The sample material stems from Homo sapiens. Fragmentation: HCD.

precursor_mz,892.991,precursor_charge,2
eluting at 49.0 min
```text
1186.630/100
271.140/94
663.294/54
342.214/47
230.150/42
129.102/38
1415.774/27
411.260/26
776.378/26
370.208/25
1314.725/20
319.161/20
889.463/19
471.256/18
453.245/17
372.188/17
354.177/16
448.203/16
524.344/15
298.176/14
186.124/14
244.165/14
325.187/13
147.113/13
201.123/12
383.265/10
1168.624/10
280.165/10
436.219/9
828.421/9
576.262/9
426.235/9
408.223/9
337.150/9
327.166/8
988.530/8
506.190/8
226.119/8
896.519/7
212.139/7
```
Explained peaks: 129.10 = a2, 147.11 = y1, 201.12 = internal VT, 212.14 = internal TK-H2O, 230.15 = internal TK, 271.14 = b3, 280.17 = internal PTV-H2O, 298.18 = internal PTV, 319.16 = y3, 342.21 = a4, 370.21 = b4, 372.19 = internal GNVT, 411.26 = internal PTVI, 448.20 = y4, 453.25 = b5-H2O, 471.26 = b5, 524.34 = internal PTVII, 576.26 = y5, 663.29 = y6, 776.38 = y7, 889.46 = y8, 896.52 = b9, 988.53 = y9, 1168.62 = y11-H2O, 1186.63 = y11, 1314.73 = y12, 1415.77 = y13
Candidates:
1. VGNVTKPTVIISQEGDK	0.99
Monoisotopic mass: 1783.9680 Da | Intensity explained: 84% | Bonds covered: 12 of 16 | From protein: Fatty acid-binding protein, brain (FABP7, O15540) | Species: Homo sapiens | Order taken from the database: V1-N3, P7-T8, G15-D16